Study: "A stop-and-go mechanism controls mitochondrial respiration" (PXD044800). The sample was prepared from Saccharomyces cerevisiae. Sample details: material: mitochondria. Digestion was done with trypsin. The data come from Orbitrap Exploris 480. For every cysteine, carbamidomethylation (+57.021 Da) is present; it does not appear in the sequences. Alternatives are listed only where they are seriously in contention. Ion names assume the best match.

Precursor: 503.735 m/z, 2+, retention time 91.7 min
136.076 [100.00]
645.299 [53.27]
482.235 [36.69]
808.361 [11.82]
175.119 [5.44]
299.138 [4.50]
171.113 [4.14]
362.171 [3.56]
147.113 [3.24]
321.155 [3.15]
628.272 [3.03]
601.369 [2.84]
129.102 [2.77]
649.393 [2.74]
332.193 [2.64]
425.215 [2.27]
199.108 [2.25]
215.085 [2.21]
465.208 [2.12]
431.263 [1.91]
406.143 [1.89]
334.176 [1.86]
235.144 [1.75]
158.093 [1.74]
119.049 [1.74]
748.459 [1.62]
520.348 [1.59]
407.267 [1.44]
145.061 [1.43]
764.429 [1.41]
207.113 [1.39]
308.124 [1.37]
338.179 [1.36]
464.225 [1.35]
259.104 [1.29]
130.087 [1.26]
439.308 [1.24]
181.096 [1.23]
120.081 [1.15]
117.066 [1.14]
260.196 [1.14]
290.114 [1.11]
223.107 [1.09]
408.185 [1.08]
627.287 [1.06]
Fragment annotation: 175.119 is y1+, 338.179 is y2+, 425.215 is y3+, 482.235 is y4+, 645.299 is y5+, 808.361 is y6+, 199.108 is b2+, 362.171 is b3+, 158.093 is y1-NH3+, 321.155 is y2-NH3+, 408.185 is y3-NH3+, 464.225 is y4-H2O+, 465.208 is y4-NH3+, 627.287 is y5-H2O+, 628.272 is y5-NH3+, 181.096 is b2-H2O+, 171.113 is a2+, 334.176 is a3+, 117.066 is internal GS-CO, 145.061 is internal GS, 290.114 is internal YGS-H2O, 308.124 is internal YGS, 136.076 is imm. Y
Peptide matches:
- (fo)-GLYYGSYR: high
Formula: C47H63N11O14
Calculated monoisotopic mass: 1005.4556 Da
Bond coverage: 6 of 7
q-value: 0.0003
Precursor neutral mass: 1005.455 Da
Order not shown by the fragments: G1-L2